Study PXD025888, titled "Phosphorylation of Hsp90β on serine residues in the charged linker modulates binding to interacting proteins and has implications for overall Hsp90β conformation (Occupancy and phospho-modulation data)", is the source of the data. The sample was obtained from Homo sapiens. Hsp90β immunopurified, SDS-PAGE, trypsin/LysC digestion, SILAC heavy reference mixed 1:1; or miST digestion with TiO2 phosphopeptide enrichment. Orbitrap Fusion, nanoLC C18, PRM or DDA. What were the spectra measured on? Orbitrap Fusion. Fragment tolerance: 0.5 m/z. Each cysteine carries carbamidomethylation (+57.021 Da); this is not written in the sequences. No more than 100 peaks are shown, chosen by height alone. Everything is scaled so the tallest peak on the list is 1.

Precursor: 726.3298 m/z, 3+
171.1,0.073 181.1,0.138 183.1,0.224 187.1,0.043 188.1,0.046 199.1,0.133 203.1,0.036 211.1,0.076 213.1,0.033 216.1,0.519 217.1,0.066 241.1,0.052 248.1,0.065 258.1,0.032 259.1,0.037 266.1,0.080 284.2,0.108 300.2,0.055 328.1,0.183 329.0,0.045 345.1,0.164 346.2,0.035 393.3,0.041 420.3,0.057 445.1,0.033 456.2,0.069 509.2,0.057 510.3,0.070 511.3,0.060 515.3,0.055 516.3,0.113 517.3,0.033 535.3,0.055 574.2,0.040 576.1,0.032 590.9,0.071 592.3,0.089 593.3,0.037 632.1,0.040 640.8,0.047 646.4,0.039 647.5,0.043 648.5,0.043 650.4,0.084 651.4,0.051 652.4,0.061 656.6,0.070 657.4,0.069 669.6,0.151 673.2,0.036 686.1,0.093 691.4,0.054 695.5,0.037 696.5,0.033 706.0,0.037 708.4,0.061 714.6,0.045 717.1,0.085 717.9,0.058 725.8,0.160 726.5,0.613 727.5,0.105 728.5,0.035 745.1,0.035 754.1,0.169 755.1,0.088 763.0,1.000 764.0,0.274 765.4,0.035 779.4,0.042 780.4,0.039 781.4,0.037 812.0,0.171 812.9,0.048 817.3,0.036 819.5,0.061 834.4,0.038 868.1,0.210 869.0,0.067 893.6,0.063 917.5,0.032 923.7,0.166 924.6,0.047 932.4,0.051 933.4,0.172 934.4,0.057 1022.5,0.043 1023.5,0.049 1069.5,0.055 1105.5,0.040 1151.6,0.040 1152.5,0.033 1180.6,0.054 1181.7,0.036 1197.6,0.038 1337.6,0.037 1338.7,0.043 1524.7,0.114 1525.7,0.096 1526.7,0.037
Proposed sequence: SQEPIPDDQK(+8)VS(ph)DDDK(+8)EK(+8)
Assignment confidence: confident
Lower-ranked matches: none in contention
PTMs: a heavy SILAC label on K10, phosphorylation on S12, a heavy SILAC label on K16 and a heavy SILAC label on K18
Elemental formula: C67[13C]18H138N17[15N]6O40P
Mass error: +1.9 ppm
Matched intensity: 40%
Cleavages seen: 11 of 17
Source protein: Protein LYRIC (MTDH, Q86UE4)
Species: Homo sapiens
Observed mass: 2175.968 Da
Order not fixed by the main ion series: S1-Q2, P4-I5, Q9-K10, V11-S12, E17-K18
Assigned peaks: 188.1 a2, 199.1 b2-NH3, 216.1 b2, 266.1 y2-H2O, 284.2 y2, 328.1 b3-NH3, 345.1 b3, 420.3 y3, 516.3 y8²⁺, 648.5 y10²⁺, 650.4 y5, 652.4 b6, 706.0 y11²⁺, 763.0 y13-H3PO4²⁺ or y12²⁺, 765.4 y6, 812.0 y13²⁺, 819.5 y14-H3PO4²⁺, 834.4 y7-H3PO4, 868.1 y15-H3PO4²⁺, 933.4 y8-H3PO4, 934.4 y8-H3PO4 M+1, 1069.5 y9-H3PO4, 1197.6 y10-H3PO4, 1524.7 y13-H3PO4